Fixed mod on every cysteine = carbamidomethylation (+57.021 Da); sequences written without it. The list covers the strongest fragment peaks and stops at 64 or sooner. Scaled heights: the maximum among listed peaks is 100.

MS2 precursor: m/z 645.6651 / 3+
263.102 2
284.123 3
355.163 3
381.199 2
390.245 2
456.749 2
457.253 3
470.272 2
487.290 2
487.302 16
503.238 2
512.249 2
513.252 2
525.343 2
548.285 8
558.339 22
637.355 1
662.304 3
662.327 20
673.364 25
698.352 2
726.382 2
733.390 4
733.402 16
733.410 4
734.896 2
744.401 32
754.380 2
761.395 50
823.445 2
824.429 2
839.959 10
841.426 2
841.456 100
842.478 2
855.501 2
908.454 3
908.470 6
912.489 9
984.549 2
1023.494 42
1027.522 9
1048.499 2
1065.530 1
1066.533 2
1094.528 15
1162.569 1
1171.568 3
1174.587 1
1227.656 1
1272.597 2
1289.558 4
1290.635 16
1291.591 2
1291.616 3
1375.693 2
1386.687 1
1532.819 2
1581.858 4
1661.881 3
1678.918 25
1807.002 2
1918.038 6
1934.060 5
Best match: VRYENVFN[Deamidated]APADAPSKR
Certainty: near certain, 99%
Molecular formula: C85H131N25O27 | Calculated monoisotopic mass: 1933.9646 Da | Precursor error: +4.6 ppm | Bonds covered: 11 of 16 | Taxon: Chryseobacterium nematophagum | Precursor neutral mass: 1933.973 Da
Labelled peaks:
m/z 390.245: y_3
m/z 487.302: y_4
m/z 558.339: y_5
m/z 673.364: y_6
m/z 744.401: y_7
m/z 841.456: y_8
m/z 912.489: y_9
m/z 456.749: y_9++
m/z 1027.522: y_10
m/z 1174.587: y_11
m/z 548.285: b_4
m/z 662.327: b_5
m/z 761.395: b_6
m/z 381.199: b_6++
m/z 908.470: b_7
m/z 1023.494: b_8
m/z 512.249: b_8++
m/z 1094.528: b_9
m/z 470.272: y_4-NH3
m/z 726.382: y_7-H2O
m/z 823.445: y_8-H2O
m/z 824.429: y_8-NH3
m/z 503.238: b_8-H2O++
m/z 733.402: a_6
m/z 1066.533: a_9
m/z 263.102: internal-FN[Deamidated]
m/z 284.123: internal-N[Deamidated]AP
m/z 355.163: internal-N[Deamidated]APA

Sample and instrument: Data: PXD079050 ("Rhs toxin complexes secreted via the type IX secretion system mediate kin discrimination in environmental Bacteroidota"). Origin (species): Chryseobacterium nematophagum. Sample details: material: culture supernatant (secreted proteins); time: overnight culture; extract: TCA precipitation. The enzyme used for digestion was trypsin. Mass spectrometer: timsTOF HT.